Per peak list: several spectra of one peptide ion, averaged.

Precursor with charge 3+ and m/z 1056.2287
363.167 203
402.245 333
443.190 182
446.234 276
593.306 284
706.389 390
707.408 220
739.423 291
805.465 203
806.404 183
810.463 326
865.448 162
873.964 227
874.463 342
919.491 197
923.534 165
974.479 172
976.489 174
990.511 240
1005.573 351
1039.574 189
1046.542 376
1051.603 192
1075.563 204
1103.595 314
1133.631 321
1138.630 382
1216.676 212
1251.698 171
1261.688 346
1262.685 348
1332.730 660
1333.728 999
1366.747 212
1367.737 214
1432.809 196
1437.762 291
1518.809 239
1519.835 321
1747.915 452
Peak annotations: 402.245 [y_4] | 739.423 [y_7] | 810.463 [y_8] | 923.534 [y_9] | 1051.603 [y_10] | 1138.630 [y_11] | 1251.698 [y_12] | 1366.747 [y_13] | 1437.762 [y_14] | 806.404 [b_8] | 919.491 [b_9] | 990.511 [b_10] | 1103.595 [b_11] | 1216.676 [b_12] | 865.448 [b_17++] | 443.190 [int. ADQQ] | 1367.737 [y_13 isotope]
Best candidate: GNGVNQHVLAILAADQQADLSQLASHIGGLR 85% / another sequence or form 15%
Mods: none
Calculated monoisotopic mass: 3165.6643 Da
Matched intensity: 35%
Backbone bonds with an ion: 14 of 30

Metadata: Source organism: Escherichia coli. The spectra were recorded with HCD fragmentation.